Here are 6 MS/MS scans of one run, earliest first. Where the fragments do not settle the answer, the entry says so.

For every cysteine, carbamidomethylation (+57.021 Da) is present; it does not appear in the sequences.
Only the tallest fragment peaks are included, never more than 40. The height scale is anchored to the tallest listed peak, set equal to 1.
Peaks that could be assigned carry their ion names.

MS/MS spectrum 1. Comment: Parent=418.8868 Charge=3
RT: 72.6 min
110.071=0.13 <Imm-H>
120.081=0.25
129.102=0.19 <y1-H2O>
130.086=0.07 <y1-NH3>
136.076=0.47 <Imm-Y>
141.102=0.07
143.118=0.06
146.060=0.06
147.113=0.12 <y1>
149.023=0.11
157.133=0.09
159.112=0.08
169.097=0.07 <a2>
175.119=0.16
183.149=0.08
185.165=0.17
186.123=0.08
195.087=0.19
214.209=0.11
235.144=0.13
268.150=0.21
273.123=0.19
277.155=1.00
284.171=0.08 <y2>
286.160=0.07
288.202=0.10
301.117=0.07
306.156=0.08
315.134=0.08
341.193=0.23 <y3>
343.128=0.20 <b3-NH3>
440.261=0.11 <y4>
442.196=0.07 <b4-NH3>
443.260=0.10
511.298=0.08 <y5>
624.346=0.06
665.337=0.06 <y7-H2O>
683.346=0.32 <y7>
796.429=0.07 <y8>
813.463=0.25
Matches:
#1 N[Ammonia-loss]VYVIGDAVGHK [more likely than not]
Neutral mass: 1253.639 Da

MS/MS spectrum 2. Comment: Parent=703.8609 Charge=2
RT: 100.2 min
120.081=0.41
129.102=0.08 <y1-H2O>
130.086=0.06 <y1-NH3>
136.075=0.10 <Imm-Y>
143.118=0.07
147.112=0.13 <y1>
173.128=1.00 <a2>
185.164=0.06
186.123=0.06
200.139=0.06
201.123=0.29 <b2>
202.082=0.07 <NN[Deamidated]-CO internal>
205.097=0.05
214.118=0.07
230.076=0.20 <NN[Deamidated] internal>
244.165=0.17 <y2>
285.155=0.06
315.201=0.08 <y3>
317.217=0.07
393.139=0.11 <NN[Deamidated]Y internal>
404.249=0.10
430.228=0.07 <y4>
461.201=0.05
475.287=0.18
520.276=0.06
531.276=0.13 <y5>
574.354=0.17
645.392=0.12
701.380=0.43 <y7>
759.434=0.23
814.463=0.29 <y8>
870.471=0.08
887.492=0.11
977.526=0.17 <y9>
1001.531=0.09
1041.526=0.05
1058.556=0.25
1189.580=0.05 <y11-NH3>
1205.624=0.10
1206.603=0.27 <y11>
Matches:
#1 SLNN[Deamidated]YIGITDAPK [about even]
#2 SLN[Deamidated]NYIGITDAPK [about even]
The peaks do not settle the modification site.
Neutral mass: 1405.707 Da

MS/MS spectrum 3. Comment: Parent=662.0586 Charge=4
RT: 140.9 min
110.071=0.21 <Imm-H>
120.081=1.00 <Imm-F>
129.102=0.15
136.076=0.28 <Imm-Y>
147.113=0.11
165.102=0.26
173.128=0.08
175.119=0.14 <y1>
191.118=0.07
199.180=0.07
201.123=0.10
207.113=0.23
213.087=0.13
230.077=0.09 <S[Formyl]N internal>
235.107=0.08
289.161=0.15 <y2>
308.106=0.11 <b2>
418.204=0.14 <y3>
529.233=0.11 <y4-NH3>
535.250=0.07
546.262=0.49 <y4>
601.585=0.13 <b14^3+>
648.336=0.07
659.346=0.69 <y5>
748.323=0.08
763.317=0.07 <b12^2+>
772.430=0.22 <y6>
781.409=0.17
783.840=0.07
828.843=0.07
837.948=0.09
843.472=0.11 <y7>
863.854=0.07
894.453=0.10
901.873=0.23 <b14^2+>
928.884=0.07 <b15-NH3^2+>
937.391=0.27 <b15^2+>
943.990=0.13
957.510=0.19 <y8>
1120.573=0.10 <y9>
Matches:
#1 FCS[Formyl]NLEHELEHTYNALLQENR [about even]
#2 FCSNLEHELEHT[Formyl]YNALLQENR [about even]
The peaks do not settle the modification site.
Neutral mass: 2644.205 Da

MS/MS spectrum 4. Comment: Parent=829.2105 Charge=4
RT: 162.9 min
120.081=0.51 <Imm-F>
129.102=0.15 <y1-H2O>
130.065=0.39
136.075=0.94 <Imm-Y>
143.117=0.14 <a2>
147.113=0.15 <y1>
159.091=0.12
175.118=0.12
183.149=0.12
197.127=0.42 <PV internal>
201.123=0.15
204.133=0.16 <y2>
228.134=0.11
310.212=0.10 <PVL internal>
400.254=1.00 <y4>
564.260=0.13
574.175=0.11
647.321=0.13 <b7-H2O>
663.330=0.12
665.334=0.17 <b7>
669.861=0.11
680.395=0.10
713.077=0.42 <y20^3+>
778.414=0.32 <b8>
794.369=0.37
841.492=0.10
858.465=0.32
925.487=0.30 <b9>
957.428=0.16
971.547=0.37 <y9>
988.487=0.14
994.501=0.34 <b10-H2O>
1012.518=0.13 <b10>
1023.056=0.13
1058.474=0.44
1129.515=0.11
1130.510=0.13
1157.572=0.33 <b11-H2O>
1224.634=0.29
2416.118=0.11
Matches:
#1 GITANHALFSYPVLM[Oxidation]AADILLLDTQKVPVGK as its M+2 isotope [highly likely]
Intensity explained: 61%
Neutral mass: 3312.813 Da (M+2 peak)
Order taken from the database: G1-A7, P12-L22, D23-V27, P28-V29

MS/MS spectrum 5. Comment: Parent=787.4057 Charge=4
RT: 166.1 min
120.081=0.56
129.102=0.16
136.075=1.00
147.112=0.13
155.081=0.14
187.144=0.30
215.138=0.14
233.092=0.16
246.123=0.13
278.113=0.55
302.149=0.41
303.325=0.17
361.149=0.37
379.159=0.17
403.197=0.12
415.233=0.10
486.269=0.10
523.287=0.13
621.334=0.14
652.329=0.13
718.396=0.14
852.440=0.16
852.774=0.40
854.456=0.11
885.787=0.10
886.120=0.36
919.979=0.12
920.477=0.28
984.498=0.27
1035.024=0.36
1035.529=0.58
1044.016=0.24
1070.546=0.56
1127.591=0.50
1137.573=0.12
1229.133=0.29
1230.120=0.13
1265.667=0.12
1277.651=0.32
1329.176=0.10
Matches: none found
Neutral mass: 3145.594 Da

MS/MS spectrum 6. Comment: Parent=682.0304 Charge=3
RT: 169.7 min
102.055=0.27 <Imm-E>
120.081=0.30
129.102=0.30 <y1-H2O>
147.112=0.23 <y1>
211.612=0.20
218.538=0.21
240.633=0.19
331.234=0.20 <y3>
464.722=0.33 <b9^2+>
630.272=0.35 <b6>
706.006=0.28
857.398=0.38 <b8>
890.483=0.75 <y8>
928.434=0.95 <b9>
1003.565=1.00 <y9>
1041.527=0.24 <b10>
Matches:
#1 KDAN[Deamidated]EALNAILDTITEALK [more likely than not]
Neutral mass: 2043.069 Da

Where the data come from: The sample: organism: microbial mat metagenome (Epsilon- and Gammaproteobacteria); material: filamentous microbial biofilm; setting: shallow-water marine gas vent, about 3 m depth; extract: total protein, Laemmli buffer and urea, in-gel trypsin digest; method: label-free nanoLC-MS/MS, C18, Q Exactive HF, data-dependent acquisition. Cleavage enzyme: trypsin.